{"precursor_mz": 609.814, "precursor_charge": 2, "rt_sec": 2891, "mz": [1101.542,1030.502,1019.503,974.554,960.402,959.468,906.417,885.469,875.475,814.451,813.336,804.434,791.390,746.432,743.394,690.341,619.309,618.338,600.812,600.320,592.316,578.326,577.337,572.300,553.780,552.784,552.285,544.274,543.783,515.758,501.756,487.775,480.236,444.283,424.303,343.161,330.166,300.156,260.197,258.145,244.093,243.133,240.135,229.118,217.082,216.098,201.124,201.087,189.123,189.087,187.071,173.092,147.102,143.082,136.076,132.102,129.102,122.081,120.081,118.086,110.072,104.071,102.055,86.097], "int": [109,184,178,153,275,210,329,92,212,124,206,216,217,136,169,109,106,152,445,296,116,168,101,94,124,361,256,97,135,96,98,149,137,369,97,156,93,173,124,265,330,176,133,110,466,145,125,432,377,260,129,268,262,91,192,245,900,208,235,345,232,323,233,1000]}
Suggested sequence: SELEKGVSEAAV
Confidence in the match: 0.99
Competing matches: -
Mods: none; Calculated mass: 1217.6139 Da; Cleavages seen: 6 of 11; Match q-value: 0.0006; Taxon: Homo sapiens
Labelled peaks:
86.097  imm L/I
102.055  imm E
118.086  y1
189.087  a2
189.123  y2
217.082  b2
330.166  b3
480.236  b9++
515.758  b10++
600.812  precursor-H2O++
743.394  b7
959.468  b9
1030.502  b10
1101.542  b11

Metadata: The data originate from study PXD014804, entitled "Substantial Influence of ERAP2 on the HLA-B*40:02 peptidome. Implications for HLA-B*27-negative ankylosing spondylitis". The sample derives from Homo sapiens. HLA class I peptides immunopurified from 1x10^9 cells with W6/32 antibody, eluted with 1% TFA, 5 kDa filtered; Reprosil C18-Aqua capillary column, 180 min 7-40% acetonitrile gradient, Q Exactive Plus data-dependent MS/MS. The sample: strain: HMy2.C1R transfected with HLA-B*40:02; material: B lymphoblastoid cells; extract: HLA class I-bound peptides (W6/32 immunoaffinity, acid elution). The peptides were measured without protease digestion. Fragment ions were generated by HCD.